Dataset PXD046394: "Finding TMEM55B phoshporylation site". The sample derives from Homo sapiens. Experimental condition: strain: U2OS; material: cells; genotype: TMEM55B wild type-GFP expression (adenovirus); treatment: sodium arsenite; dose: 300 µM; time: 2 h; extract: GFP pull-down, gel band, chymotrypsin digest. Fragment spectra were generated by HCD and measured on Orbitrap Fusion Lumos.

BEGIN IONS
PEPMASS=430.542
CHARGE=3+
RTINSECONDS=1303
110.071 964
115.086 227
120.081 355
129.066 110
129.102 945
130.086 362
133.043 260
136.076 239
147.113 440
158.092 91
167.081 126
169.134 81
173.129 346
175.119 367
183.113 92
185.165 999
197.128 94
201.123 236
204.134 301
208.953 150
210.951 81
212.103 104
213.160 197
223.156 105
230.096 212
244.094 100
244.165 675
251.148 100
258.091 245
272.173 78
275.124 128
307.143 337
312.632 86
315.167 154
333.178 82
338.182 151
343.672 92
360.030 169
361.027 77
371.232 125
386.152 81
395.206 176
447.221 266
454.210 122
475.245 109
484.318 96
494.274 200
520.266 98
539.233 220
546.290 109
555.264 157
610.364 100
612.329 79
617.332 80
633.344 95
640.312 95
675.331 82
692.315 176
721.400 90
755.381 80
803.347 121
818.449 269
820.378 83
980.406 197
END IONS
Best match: VLPC[Carbamidomethyl]QHTFC[Carbamidomethyl]K - secure, 99%
Matched intensity: 45%
Bonds covered: 8 of 9
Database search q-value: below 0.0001
Measured neutral mass: 1288.604 Da
Peak assignments: 110.07 -> imm H, 120.08 -> imm F, 129.10 -> y1-18, 130.09 -> y1-17, 133.04 -> imm C(cam), 147.11 -> y1, 185.17 -> a2, 213.16 -> b2, 307.14 -> y2, 386.15 -> int. PC[Carbamidomethyl]Q, 454.21 -> y3, 539.23 -> y8^2+, 555.26 -> y4, 692.32 -> y5, 803.35 -> y6-17, 820.38 -> y6, 980.41 -> y7